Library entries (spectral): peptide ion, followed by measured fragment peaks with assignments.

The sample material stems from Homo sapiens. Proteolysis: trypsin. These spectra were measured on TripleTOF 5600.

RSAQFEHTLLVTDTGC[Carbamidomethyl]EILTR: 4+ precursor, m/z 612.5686
<pre>
86.095;266 immonium L/I
136.073;285
175.117;264 y1
201.083;298
249.157;266
389.244;576 y3
470.227;447 b8-H2O^2+
471.324;264
479.231;312 b8^2+
479.253;416
502.328;310 y4
502.347;466
513.769;247
519.255;376
531.291;283
535.768;534 b9^2+
535.789;379
592.312;645 b10^2+
592.335;285
631.379;1000 y5
641.857;460 b11^2+
642.256;283
644.382;329
683.380;305 b12-H2O^2+
688.389;377
688.426;511
692.384;331 b12^2+
719.347;357 b6
749.900;441 b13^2+
775.448;510
791.401;387 y6
791.435;288
819.927;262 b15-H2O^2+
848.430;534 y7
848.482;341
945.472;245
949.513;307
973.474;466 b17^2+
1023.544;264
1070.522;290 b9
</pre>
ID confidence: very high, 99%

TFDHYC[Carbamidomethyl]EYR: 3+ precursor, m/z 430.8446
<pre>
86.096;135
110.070;135 immonium H
120.081;172 immonium F
129.102;64
136.076;111 immonium Y
185.160;78
185.168;111
213.156;167
221.129;566 a2
236.067;70
249.128;83 b2
253.093;315 DH internal
338.183;293 y2
400.163;111 FDH internal
416.152;116
420.198;92
420.215;106
459.258;64
464.195;269 y6^2+
467.210;70
512.702;78 y7-H2O^2+
513.207;97 y7-H2O^2+ M+1
521.707;1000 y7^2+
549.243;176
556.316;60
576.344;120
595.243;893 y8^2+
608.382;77
610.237;69 y4-NH3
627.241;182
627.274;273
630.330;60
648.296;209
648.322;418
690.424;71
761.462;69
790.282;130
790.321;679 y5
791.336;93
927.382;78 y6
</pre>
ID confidence: very high, 99%

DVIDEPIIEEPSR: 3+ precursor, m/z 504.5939
<pre>
84.042;136
86.096;410 immonium L/I
120.080;207
136.074;230
175.114;115
183.148;210
187.106;588 a2
201.121;125
211.147;104
215.099;157 b2
229.123;115
245.075;127 DE internal
328.185;115 b3
358.164;126 IDE internal
359.205;514 y3
365.695;188 y6^2+
455.226;115
456.215;146
470.762;218 y8^2+
472.213;137
488.233;346
488.262;263
523.291;178
581.355;146
582.338;201
599.289;114 y5-H2O
600.279;165
617.289;894 y5
617.310;211
617.331;126
634.861;195
639.333;200
730.384;1000 y6
731.408;375
768.340;136
768.378;156
782.394;270 b7
843.456;160 y7
941.544;167
1184.610;106
</pre>
ID confidence: very high, 99%